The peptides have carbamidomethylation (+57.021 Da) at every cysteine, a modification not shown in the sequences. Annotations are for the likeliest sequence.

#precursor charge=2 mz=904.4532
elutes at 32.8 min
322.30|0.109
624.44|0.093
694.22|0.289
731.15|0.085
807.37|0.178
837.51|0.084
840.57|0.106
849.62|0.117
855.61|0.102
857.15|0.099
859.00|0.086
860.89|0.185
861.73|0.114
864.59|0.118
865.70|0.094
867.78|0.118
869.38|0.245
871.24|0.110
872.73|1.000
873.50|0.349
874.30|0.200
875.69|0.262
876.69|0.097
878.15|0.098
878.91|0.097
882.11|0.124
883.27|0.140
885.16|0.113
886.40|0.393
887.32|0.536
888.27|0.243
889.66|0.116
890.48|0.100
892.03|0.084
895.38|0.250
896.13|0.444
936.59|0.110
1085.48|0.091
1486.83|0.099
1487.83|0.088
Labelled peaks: 322.30 y2 +FR | 694.22 y6 | 807.37 y7 +L | 1486.83 b14 | 895.38 parent-H2O^2 | 1487.83 b14 13C
Matches:
1) M(ox)VVNIDNAKLAADDFR	fairly confident
Error: -0.9 ppm | Matched intensity: 14% | Bonds covered: 3 of 15 | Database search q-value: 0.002 | From protein: Keratin, type I cuticular Ha2 (KRT32, Q14532) | Position in protein: 167-182 | Taxon: Homo sapiens | Neutral mass: 1806.892 Da | Order not fixed by the main ion series: M1-K9, A11-D14, F15-R16

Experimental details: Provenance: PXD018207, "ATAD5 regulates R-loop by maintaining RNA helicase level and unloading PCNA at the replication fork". Sample: Homo sapiens. Conditions of this sample: strain: HEK293T; material: nuclear extract; extract: Strep-Tactin pull-down. Proteolysis was carried out with trypsin. MS/MS on Orbitrap Fusion Lumos, fragmentation by CID. Fragment m/z values are accurate only to about 0.5.